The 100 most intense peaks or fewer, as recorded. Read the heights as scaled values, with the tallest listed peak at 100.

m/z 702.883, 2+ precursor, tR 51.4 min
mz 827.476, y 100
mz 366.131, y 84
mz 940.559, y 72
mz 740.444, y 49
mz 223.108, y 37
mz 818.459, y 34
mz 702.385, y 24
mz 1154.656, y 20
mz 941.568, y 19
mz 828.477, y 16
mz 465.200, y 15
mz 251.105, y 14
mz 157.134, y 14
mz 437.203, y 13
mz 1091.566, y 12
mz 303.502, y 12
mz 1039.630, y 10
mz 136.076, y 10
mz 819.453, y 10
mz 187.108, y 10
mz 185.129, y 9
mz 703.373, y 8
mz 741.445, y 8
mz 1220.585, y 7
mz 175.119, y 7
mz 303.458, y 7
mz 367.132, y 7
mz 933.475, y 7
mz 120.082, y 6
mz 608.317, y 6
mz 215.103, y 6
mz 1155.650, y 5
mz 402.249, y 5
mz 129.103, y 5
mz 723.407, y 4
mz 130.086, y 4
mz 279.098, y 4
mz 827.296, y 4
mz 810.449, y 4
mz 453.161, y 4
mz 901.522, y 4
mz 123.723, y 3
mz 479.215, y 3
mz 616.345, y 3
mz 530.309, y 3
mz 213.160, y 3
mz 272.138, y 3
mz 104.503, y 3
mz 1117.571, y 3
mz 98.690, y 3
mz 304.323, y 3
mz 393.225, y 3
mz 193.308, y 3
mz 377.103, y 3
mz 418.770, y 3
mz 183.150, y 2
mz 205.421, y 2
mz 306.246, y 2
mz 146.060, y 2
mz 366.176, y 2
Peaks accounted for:
175.119 y1
402.249 y3
530.309 y4
740.444 y6
827.476 y7
940.559 y8
1039.630 y9
1154.656 y10
251.105 b2
366.131 b3
465.200 b4
272.138 y2-NH3
810.449 y7-NH3
223.108 a2
437.203 a4
187.108 int. DV-CO
213.160 int. VI
215.103 int. DV
279.098 int. YD
136.076 imm Y
367.132 b3 iso1
741.445 y6 iso1
828.477 y7 iso1
941.568 y8 iso1
1155.650 y10 iso1
Top hit: SYDVISPIQLNR [90%]
Monoisotopic mass: 1403.7409 Da; Backbone bonds with an ion: 8 of 11; Protein match: Transcriptional coactivator yorkie (yki, Q45VV3); Residues the ladder does not order: S1-Y2, P7-I8, L10-N11

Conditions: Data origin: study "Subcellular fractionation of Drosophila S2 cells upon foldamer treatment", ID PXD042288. Sampled organism(s): Drosophila melanogaster. Experimental condition: material: cultured cells; medium: Schneider's Drosophila medium; time: 48 h. For digestion, trypsin was used. Measured on Q Exactive HF (HCD).